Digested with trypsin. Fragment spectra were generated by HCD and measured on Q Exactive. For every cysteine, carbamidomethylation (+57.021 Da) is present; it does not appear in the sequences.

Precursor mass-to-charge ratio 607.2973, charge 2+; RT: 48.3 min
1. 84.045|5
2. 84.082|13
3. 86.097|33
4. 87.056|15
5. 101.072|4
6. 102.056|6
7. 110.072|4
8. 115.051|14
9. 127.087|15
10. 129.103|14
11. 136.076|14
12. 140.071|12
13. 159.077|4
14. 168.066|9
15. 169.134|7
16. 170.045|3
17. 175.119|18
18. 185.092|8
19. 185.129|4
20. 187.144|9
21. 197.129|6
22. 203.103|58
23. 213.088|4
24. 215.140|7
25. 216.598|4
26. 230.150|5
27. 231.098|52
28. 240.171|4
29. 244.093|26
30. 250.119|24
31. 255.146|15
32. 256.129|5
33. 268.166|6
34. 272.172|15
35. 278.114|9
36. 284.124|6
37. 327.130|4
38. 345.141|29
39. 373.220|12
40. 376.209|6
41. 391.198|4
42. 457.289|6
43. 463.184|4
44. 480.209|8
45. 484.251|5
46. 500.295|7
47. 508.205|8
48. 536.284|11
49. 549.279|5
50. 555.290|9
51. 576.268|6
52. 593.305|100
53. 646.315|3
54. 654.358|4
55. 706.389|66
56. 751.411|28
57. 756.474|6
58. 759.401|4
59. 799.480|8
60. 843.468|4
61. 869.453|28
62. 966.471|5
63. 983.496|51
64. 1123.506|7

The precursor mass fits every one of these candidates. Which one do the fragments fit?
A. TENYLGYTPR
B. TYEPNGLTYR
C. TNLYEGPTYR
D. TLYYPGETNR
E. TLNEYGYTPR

Choice A (TENYLGYTPR). Per candidate, the matched b and y ions number 11 for A, 1 for B, 3 for C, 3 for D and 6 for E.

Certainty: 99%
Fragment matches: 175.119 (y1), 272.172 (y2), 373.220 (y3), 536.284 (y4), 593.305 (y5), 706.389 (y6), 869.453 (y7), 983.496 (y8), 231.098 (b2), 345.141 (b3), 508.205 (b4), 255.146 (y2-NH3), 966.471 (y8-NH3), 213.088 (b2-H2O), 327.130 (b3-H2O), 203.103 (a2), 480.209 (a4), 244.093 (int EN), 250.119 (int NY-CO), 278.114 (int NY), 391.198 (int NYL), 84.045 (immonium E-H2O), 86.097 (immonium L/I), 87.056 (immonium N), 102.056 (immonium E), 136.076 (immonium Y)